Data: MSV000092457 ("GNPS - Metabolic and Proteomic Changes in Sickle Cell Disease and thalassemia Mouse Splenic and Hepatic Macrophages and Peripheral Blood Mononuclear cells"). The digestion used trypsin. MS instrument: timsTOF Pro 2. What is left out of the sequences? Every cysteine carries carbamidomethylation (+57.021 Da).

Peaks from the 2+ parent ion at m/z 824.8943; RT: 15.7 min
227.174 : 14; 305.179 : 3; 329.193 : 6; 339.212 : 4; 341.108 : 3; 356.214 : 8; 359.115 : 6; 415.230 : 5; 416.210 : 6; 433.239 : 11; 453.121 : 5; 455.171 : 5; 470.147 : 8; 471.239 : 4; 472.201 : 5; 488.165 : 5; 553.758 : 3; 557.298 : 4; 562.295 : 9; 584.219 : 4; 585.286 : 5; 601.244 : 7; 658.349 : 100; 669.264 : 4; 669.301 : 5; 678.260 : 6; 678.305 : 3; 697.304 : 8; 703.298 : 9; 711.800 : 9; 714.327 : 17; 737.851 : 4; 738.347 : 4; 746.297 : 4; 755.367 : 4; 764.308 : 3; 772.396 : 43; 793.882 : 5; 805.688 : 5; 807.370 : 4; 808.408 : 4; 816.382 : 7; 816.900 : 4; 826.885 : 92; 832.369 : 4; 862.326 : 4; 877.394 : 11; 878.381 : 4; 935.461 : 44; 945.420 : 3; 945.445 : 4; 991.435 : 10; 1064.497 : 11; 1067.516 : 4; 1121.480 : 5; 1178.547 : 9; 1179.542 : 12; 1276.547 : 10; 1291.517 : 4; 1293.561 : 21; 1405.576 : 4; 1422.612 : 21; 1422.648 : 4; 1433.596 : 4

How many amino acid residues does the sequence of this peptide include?
It has 14 residues.

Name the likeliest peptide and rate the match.
#1 LIEDNEYNPQQGTK: high, 99%

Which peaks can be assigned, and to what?
- 305.18: y3
- 433.24: y4
- 658.35: y6
- 772.40: y7
- 935.46: y8
- 1064.50: y9
- 1178.55: y10
- 1293.56: y11
- 1422.61: y12
- 711.80: y12(2+)
- 227.17: b2
- 356.21: b3
- 471.24: b4
- 585.29: b5
- 714.33: b6
- 877.39: b7
- 991.44: b8
- 415.23: y4-H2O
- 416.21: y4-NH3
- 755.37: y7-NH3
- 1276.55: y11-NH3
- 1405.58: y12-NH3
- 703.30: y12-NH3(2+)
- 697.30: b6-NH3
- 816.38: parent-NH3(2+)
- 472.20: int IEDN
- 1179.54: y10 iso1

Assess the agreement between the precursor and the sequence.
We calculate m/z 824.8943, so the error is 0.0 ppm.